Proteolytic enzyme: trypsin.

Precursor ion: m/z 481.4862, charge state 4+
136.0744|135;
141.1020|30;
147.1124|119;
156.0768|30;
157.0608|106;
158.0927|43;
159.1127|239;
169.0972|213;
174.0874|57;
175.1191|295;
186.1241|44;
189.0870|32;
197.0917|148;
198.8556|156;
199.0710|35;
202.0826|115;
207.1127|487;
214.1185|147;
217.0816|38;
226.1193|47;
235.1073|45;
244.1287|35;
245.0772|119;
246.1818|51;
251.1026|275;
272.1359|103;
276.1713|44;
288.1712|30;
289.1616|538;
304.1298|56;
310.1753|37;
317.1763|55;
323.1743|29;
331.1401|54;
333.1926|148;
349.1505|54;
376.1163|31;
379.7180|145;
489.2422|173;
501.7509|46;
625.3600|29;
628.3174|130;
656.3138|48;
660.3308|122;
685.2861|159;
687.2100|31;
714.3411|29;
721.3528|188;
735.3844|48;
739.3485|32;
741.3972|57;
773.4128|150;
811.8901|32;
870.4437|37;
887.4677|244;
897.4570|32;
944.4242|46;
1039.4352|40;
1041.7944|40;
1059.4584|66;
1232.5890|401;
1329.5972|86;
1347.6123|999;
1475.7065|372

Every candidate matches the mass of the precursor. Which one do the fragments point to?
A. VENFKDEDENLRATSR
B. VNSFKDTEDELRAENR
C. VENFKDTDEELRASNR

B, namely VNSFKDTEDELRAENR. b and y ions matched: 1 for A, 12 for B and 2 for C.

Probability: 99%
Fragment ions: 175.1191 is y1 | 289.1616 is y2 | 489.2422 is y4 | 323.1743 is y5^2 | 379.7180 is y6^2 | 887.4677 is y7 | 501.7509 is y8^2 | 1232.5890 is y10 | 1347.6123 is y11 | 1475.7065 is y12 | 811.8901 is y13^2 | 214.1185 is b2 | 158.0927 is y1-NH3 | 272.1359 is y2-NH3 | 628.3174 is y5-NH3 | 741.3972 is y6-NH3 | 870.4437 is y7-NH3 | 1329.5972 is y11-H2O | 197.0917 is b2-NH3 | 186.1241 is a2 | 174.0874 is internal NS-CO | 189.0870 is internal DT-CO | 199.0710 is internal DT-H2O | 202.0826 is internal NS | 207.1127 is internal SF-CO | 217.0816 is internal DT | 235.1073 is internal SF | 244.1287 is internal KD | 245.0772 is internal ED | 276.1713 is internal FK | 331.1401 is internal NSF-H2O | 349.1505 is internal NSF